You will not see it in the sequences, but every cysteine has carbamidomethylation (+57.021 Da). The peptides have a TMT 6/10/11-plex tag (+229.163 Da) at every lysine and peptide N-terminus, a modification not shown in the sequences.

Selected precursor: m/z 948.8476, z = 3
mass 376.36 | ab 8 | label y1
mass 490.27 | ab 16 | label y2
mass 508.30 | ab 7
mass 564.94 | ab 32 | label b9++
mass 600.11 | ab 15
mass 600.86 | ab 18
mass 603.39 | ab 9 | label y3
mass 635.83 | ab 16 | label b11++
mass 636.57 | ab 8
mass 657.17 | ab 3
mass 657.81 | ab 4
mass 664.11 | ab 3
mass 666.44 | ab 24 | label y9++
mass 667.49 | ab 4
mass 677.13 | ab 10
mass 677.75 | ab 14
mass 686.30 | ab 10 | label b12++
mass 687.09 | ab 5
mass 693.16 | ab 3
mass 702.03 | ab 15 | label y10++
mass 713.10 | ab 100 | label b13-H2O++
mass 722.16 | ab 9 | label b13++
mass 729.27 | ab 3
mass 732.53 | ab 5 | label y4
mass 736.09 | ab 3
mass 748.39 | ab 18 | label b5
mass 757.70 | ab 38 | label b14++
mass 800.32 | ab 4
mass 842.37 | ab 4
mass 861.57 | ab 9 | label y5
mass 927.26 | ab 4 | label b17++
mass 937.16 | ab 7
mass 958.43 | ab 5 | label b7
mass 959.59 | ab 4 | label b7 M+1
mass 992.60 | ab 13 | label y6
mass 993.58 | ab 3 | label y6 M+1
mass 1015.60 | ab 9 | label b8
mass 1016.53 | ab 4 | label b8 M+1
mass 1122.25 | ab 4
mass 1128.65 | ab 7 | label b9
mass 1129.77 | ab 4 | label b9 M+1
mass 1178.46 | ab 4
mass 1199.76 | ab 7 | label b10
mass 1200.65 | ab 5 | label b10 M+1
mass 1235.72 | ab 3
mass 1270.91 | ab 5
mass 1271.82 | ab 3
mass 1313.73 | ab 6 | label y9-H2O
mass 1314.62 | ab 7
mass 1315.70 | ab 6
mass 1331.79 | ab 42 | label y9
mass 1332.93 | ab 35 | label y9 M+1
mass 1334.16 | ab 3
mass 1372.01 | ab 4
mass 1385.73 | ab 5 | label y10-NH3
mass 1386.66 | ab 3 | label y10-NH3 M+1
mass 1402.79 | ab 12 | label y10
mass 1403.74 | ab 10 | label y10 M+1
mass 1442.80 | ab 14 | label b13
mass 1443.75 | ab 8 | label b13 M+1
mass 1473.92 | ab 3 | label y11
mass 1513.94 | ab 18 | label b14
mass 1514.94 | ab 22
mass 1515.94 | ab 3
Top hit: GLSTCPIGLAATAAPEIMEELNK
P(correct): 0.99
Elemental formula: C118[13C]8H212N28[15N]2O39S2; Calculated mass: 2843.5178 Da; Precursor error: +1.1 ppm; Share of listed intensity explained: 75%; Bonds covered: 15 of 22; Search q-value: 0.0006; Protein: Nitroreductase family (PAPYR_3425, A0ABQ8URP8); Organism: Paratrimastix pyriformis; Order not shown by the fragments: G1-C5, P6-I7, P15-I17

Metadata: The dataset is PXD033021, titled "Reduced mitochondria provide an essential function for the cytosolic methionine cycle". Species of origin: Paratrimastix pyriformis. Conditions of this sample: material: cells; tmt channels: differential centrifugation subcellular fractions (LOPIT). Protease used: trypsin. Fragmentation by CID; spectra measured on Orbitrap Fusion. The fragment scans are low resolution (about ±0.5 m/z).